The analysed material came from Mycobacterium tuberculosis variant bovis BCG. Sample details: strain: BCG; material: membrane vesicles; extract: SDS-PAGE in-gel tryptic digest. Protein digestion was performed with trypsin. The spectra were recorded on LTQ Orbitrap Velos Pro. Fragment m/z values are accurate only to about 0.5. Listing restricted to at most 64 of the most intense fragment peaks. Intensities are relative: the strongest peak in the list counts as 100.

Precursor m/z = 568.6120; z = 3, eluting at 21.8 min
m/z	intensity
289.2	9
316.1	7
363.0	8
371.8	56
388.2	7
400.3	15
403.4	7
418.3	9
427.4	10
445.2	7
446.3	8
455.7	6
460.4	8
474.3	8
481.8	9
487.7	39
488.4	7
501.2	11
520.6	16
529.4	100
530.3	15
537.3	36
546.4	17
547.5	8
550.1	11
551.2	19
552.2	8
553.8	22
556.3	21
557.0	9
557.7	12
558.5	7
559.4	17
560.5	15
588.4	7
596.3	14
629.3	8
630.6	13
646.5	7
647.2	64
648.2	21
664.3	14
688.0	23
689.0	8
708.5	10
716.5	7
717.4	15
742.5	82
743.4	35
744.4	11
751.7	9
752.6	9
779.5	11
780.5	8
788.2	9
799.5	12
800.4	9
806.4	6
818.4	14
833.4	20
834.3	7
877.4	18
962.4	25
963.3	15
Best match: (cam)-GSKDSDWEPVKEAAK 50%; alternatively GSK(cam)DSDWEPVKEAAK 15%; alternatively GSKD(cam)SDWEPVKEAAK 5%
The peaks do not settle the modification site.
Assignments (best match): 289.2 = y3, 371.8 = y7++, 418.3 = y4, 445.2 = b4, 481.8 = b8++, 529.4 = y9++, 546.4 = y5, 547.5 = y5 isotope, 629.3 = b6-H2O, 630.6 = y11++, 647.2 = b6, 648.2 = b6 isotope, 688.0 = y12++, 708.5 = b12++, 742.5 = y7, 743.4 = y7 isotope, 779.5 = b14++, 833.4 = b7, 834.3 = b7 isotope, 962.4 = b8, 963.3 = b8 isotope